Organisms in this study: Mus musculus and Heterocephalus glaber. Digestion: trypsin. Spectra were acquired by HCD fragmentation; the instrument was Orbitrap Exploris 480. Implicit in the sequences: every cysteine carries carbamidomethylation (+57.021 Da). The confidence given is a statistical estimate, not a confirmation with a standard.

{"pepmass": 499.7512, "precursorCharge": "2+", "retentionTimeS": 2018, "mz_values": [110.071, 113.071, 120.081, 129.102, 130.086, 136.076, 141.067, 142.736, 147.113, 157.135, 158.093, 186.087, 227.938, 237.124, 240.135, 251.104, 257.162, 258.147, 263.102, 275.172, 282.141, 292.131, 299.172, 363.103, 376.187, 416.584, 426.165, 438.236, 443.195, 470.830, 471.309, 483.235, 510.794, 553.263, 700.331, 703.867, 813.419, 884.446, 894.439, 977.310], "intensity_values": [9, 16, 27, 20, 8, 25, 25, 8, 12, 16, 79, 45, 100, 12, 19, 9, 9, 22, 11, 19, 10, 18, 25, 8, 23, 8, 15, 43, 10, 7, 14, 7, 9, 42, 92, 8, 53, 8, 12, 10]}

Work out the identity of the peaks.
147.113 is y1 +K | 275.172 is y2 +Q | 438.236 is y3 +Y | 553.263 is y4 +D | 700.331 is y5 +F | 813.419 is y6 +L | 884.446 is y7 +A | 186.087 is b2 +NA | 299.172 is b3 +L | 129.102 is y1-H2O | 130.086 is y1-NH3 | 257.162 is y2-H2O | 258.147 is y2-NH3 | 158.093 is a2 | 263.102 is int. FD | 292.131 is int. YQ | 376.187 is int. LFD | 426.165 is int. FDY | 120.081 is imm(F) | 136.076 is imm(Y)

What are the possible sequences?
{"NALFDYQK": "very strong, 99%"}

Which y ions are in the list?
y1, y2, y3, y4, y5, y6 and y7.

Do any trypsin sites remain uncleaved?
No.

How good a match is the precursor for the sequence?
Taking 499.7507 as the calculated m/z, the error equals +1.0 ppm.

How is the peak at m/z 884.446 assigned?
Peak m/z 884.446 -> y7: the last 7 residues (ALFDYQK), charge 1+.